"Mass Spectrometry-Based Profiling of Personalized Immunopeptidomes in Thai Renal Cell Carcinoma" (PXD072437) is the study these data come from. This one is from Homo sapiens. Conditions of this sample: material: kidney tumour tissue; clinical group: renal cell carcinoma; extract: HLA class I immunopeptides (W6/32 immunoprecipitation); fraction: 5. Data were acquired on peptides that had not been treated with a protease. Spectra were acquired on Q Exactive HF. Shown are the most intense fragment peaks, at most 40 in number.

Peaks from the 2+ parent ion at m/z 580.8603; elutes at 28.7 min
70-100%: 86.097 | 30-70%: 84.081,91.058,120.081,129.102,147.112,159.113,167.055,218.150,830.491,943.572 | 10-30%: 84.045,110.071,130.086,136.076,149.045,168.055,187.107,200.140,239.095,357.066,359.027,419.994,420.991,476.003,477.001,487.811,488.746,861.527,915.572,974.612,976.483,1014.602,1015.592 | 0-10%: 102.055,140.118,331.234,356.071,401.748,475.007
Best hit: SVINRFLIAK (98%)
Modifications: none
Chemical formula: C54H93N15O13
Precursor error: -1.4 ppm
Share of listed intensity explained: 59%
Source protein: Coiled-coil and C2 domain-containing protein 2A (CC2D2A, Q9P2K1)
Residues: 978-987
Organism: Homo sapiens
Neutral mass: 1159.706 Da
Order not fixed by the main ion series: S1-V2, N4-L7
Labelled peaks: 147.112 y1 | 218.150 y2 | 331.234 y3 | 861.527 y7 | 974.612 y8 | 487.811 y8^2 | 187.107 b2 | 830.491 b7 | 943.572 b8 | 1014.602 b9 | 129.102 y1-H2O | 130.086 y1-NH3 | 200.140 y2-H2O | 159.113 a2 | 915.572 a8 | 84.081 imm(K-NH3) | 86.097 imm(L/I) | 120.081 imm(F)